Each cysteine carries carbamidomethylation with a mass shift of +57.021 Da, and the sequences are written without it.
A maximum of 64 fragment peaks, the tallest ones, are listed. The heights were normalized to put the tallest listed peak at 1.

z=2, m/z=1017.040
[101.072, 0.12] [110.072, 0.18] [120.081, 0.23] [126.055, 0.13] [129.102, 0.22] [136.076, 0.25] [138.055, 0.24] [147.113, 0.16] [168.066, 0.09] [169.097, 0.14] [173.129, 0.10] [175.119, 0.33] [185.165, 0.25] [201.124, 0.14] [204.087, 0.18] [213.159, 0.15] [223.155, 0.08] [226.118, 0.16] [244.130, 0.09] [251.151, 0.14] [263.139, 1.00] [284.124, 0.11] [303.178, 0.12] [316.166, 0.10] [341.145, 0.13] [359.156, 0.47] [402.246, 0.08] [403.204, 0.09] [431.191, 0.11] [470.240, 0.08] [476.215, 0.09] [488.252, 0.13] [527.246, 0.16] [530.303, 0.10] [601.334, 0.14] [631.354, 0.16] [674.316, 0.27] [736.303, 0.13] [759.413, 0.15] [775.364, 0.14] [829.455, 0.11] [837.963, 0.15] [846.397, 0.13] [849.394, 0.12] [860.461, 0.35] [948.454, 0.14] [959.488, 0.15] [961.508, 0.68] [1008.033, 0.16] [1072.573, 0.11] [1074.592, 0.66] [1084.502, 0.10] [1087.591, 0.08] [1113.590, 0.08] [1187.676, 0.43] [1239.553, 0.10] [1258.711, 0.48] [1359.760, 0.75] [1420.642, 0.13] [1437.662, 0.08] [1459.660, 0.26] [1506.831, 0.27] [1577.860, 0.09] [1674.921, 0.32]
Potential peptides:
1) DKDPAFTALLTTQTQVQR	confident, 99%
PTMs: none
Calculated mass: 2032.0589 Da
Bond coverage: 16 of 17
Order taken from the database: D1-K2
Peak assignments: Imm-Q = 101.072, Imm-F = 120.081, internal-PA = 169.097, y1 = 175.119, b2-H2O = 226.118, b2 = 244.130, internal-DPA = 284.124, y2 = 303.178, internal-PAF = 316.166, b3-H2O = 341.145, b3 = 359.156, y3 = 402.246, internal-DPAF = 431.191, internal-PAFTA = 488.252, b5 = 527.246, y4 = 530.303, internal-PAFTAL = 601.334, y5 = 631.354, b6 = 674.316, y6 = 759.413, b7 = 775.364, y15-NH3²⁺ = 829.455, y15²⁺ = 837.963, b8 = 846.397, y7 = 860.461, b9 = 959.488, y8 = 961.508, parent-H2O²⁺ = 1008.033, b10 = 1072.573, y9 = 1074.592, y10 = 1187.676, y11 = 1258.711, y12 = 1359.760, y13 = 1506.831, y14 = 1577.860, y15 = 1674.921

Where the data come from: Material from Homo sapiens was analysed. Conditions of this sample: material: saliva; clinical group: healthy; fraction: 5. Fragmentation technique: HCD.